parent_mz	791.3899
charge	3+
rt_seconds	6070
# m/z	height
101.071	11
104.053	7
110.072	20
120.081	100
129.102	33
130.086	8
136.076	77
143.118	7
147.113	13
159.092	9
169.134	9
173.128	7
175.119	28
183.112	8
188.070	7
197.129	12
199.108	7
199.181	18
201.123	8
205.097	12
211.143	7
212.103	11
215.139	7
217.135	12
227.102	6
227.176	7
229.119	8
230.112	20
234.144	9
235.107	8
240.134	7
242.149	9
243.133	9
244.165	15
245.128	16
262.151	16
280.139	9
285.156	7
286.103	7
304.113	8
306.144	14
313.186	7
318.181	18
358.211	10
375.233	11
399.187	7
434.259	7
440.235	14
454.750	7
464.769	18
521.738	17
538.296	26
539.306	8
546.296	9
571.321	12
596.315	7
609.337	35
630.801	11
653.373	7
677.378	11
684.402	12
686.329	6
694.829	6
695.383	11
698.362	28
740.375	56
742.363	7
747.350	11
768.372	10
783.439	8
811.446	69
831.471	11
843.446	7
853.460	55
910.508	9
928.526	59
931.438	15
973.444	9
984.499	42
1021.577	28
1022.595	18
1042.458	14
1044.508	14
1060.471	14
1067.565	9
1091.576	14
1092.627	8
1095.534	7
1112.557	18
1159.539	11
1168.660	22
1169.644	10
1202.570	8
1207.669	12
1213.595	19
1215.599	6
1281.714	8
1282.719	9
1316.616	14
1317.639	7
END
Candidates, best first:
  SDTLKDSPESVTQMLMAYLSR, probability 0.99
Chemical formula: C100H166N26O36S2
Monoisotopic mass: 2371.1399 Da
Precursor mass error: +3.3 ppm
Matched intensity: 34%
Backbone bonds with an ion: 14 of 20
Source protein: Rho GTPase-activating protein 32 (ARHGAP32, A7KAX9)
Annotated peaks: 101.071 -> Q immonium | 104.053 -> M immonium | 136.076 -> Y immonium | 175.119 -> y(1) | 262.151 -> y(2) | 286.103 -> b(3)-18 | 304.113 -> b(3) | 358.211 -> y(3)-17 | 375.233 -> y(3) | 399.187 -> b(4)-18 | 521.738 -> b(10)-18^2 | 538.296 -> y(4) | 609.337 -> y(5) | 630.801 -> b(12)^2 | 694.829 -> b(13)^2 | 740.375 -> y(6) | 747.350 -> b(7) | 853.460 -> y(7) | 973.444 -> b(9) | 984.499 -> y(8) | 1042.458 -> b(10)-18 | 1060.471 -> b(10) | 1095.534 -> y(9)-17 | 1112.557 -> y(9) | 1159.539 -> b(11) | 1213.595 -> y(10)

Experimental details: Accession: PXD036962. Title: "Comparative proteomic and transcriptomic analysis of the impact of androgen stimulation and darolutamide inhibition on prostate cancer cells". This sample is of Homo sapiens origin. Experimental condition: strain: VCaP; material: prostate cancer cell line. Enzymatic digestion was performed using trypsin. Precursors were fragmented using HCD; instrument: Q Exactive Plus.